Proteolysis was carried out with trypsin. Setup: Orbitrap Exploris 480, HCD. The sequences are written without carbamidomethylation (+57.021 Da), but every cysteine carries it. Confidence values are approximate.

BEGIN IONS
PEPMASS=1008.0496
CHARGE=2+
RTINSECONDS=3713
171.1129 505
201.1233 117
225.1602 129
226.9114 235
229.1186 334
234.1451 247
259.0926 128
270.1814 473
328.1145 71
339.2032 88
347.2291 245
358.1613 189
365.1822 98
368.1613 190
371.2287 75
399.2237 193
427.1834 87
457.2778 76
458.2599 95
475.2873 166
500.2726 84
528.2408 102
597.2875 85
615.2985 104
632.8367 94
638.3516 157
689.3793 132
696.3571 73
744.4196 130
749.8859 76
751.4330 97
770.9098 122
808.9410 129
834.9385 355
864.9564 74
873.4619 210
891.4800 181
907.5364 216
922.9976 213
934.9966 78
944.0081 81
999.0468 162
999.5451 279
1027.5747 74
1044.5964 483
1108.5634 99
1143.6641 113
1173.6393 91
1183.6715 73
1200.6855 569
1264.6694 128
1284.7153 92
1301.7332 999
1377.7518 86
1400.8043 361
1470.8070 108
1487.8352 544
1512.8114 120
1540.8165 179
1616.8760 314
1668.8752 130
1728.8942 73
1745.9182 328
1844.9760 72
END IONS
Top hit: GIVEESVTGVHRLYQLSK
How sure: 99%
Molecular formula: C89H147N25O28
Theoretical neutral mass: 2014.0847 Da
Bond coverage: 16 of 17
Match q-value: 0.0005
Residues the ladder does not order: G1-I2
Marked peaks: {"b2+": 171.1129, "internal VT": 201.1233, "internal VE": 229.1186, "y2+": 234.1451, "internal EE": 259.0926, "b3+": 270.1814, "y3+": 347.2291, "internal VEE": 358.1613, "a4+": 371.2287, "b4+": 399.2237, "y4-H2O+": 457.2778, "y4-NH3+": 458.2599, "y4+": 475.2873, "b6-H2O+": 597.2875, "b6+": 615.2985, "b12++": 632.8367, "y5+": 638.3516, "b13++": 689.3793, "b7-H2O+": 696.3571, "y13++": 744.4196, "y6+": 751.4330, "b14++": 770.9098, "y14++": 808.9410, "b15++": 834.9385, "y15-NH3++": 864.9564, "y15++": 873.4619, "b16++": 891.4800, "y7+": 907.5364, "y16++": 922.9976, "b17++": 934.9966, "prec-H2O++": 999.0468, "prec-NH3++": 999.5451, "y8-NH3+": 1027.5747, "y8+": 1044.5964, "b11+": 1108.5634, "y9+": 1143.6641, "y10+": 1200.6855, "b12+": 1264.6694, "y11-NH3+": 1284.7153, "y11+": 1301.7332, "b13+": 1377.7518, "y12+": 1400.8043, "y13-NH3+": 1470.8070, "y13+": 1487.8352, "a14+": 1512.8114, "b14+": 1540.8165, "y14+": 1616.8760, "b15+": 1668.8752, "y15-NH3+": 1728.8942, "y15+": 1745.9182, "y16+": 1844.9760}